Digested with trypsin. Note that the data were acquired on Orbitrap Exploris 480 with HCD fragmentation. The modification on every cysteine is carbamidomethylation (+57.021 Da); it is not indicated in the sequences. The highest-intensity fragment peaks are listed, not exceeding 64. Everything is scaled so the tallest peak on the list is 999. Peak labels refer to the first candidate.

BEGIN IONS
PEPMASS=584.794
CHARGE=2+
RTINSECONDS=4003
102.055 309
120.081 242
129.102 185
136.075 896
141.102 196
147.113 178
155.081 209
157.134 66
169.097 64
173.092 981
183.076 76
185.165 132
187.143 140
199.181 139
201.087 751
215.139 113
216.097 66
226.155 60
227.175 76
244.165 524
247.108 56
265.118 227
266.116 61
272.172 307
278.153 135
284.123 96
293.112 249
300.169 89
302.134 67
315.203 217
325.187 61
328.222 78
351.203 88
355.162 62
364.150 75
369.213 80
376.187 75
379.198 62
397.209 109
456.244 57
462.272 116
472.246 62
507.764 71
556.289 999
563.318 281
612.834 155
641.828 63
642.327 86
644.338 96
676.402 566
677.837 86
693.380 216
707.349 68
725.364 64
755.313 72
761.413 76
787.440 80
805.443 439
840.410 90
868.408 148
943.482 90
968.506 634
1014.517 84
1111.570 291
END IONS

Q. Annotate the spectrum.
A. 147.113 (y1 +K), 244.165 (y2 +P), 315.203 (y3 +A), 462.272 (y4 +F), 563.318 (y5 +T), 676.402 (y6 +L), 805.443 (y7 +E), 968.506 (y8 +Y), 201.087 (b2 +AE), 364.150 (b3 +Y), 129.102 (y1-H2O), 226.155 (y2-H2O), 787.440 (y7-H2O), 183.076 (b2-H2O), 173.092 (a2), 141.102 (int AP-CO), 169.097 (int AP), 187.143 (int LT-CO), 215.139 (int LT), 265.118 (int EY-CO), 293.112 (int EY), 102.055 (imm. E), 120.081 (imm. F), 136.075 (imm. Y)

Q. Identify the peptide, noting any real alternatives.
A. AEYELTFAPK (0.99)

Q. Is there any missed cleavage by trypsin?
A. It has none.

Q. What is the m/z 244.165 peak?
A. Ion: y2. m/z: 244.165. Corresponds to the last 2 residues (PK), charge 1+.

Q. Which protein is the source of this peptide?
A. Guanylate kinase (gmk, A0A414LGN6, Bacteroides intestinalis), residues 152 to 161 (not unique: other genes encoding it, 1).